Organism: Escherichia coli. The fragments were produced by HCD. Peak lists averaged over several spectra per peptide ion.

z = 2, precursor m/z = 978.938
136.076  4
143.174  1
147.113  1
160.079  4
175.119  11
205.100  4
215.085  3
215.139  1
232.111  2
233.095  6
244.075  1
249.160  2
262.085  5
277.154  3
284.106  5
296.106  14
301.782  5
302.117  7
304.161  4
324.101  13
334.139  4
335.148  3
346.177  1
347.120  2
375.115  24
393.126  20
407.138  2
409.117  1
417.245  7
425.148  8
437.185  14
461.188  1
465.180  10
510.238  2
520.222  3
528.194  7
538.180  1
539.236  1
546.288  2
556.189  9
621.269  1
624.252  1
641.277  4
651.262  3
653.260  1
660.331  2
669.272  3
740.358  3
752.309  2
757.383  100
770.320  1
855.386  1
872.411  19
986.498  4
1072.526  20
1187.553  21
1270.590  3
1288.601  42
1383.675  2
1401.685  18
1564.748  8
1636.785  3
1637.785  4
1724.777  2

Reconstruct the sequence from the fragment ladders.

Precursor record: m/z 978.938 | charge 2+ | neutral mass 1955.861 Da.

In the y series, reading runs from the C-terminus and begins at water plus a proton (19.018):
y1 175.119: +156.101 = R
y2 304.161: +129.042 = E
y3 417.245: +113.084 = L/I
y4 546.288: +129.043 = E
y5 660.331: +114.043 = N
y6 757.383: +97.052 = P
y7 872.411: +115.028 = D
y9 1072.526: +200.115 = a gap (could be L/I + S, or T + V, in either order)
y10 1187.553: +115.027 = D
y11 1288.601: +101.048 = T
y12 1401.685: +113.084 = L/I
y13 1564.748: +163.063 = Y
y? 1724.777: +160.029 = a gap (could be C + G, in either order)
From the last y ion to the intact peptide (MH+): 232.09 = a gap (could be M + T, in either order)

b series read N-terminus first; origin at a proton (1.007):
b2 233.095: +232.088 = a gap (could be M + T, in either order)
b? 393.126: +160.031 = a gap (could be C + G, in either order)
b? 556.189: +163.063 = Y
b? 669.272: +113.083 = L/I
b? 770.320: +101.048 = T

Together the steps give <232.088><160.031>YLTD<200.115>DPNELER, with each open stretch written as its mass. Read L as L or I.

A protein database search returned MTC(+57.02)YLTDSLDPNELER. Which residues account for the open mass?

232.088 Da is MT, whose residues add up to 232.088.
160.031 Da is C(+57.02), whose residues add up to 160.031.
200.115 Da is SL, whose residues add up to 200.116.
Calculated mass 1955.860 Da; observed 1955.861 Da.

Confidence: 0.99
Ions assigned:
y1 175.119
y2 304.161
y3 417.245
y4 546.288
y5 660.331
y6 757.383
y7 872.411
y9 1072.526
y10 1187.553
y11 1288.601
y12 1401.685
y13 1564.748
y14 1724.777
b2 233.095
b3 393.126
b4 556.189
b5 669.272
b6 770.320
y6-NH3 740.358
y7-NH3 855.386
y11-H2O 1270.590
y12-H2O 1383.675
b2-H2O 215.085
b3-H2O 375.115
b4-H2O 538.180
b5-H2O 651.262
b6-H2O 752.309
a2 205.100
a4 528.194
a5 641.277
LT internal 215.139
TC(+57.02)-H2O internal 244.075
YL-CO internal 249.160
TC(+57.02) internal 262.085
YL internal 277.154
C(+57.02)Y-CO internal 296.106
C(+57.02)Y internal 324.101
TC(+57.02)Y-H2O internal 407.138
TC(+57.02)Y internal 425.148
C(+57.02)YL internal 437.185
immonium Y 136.076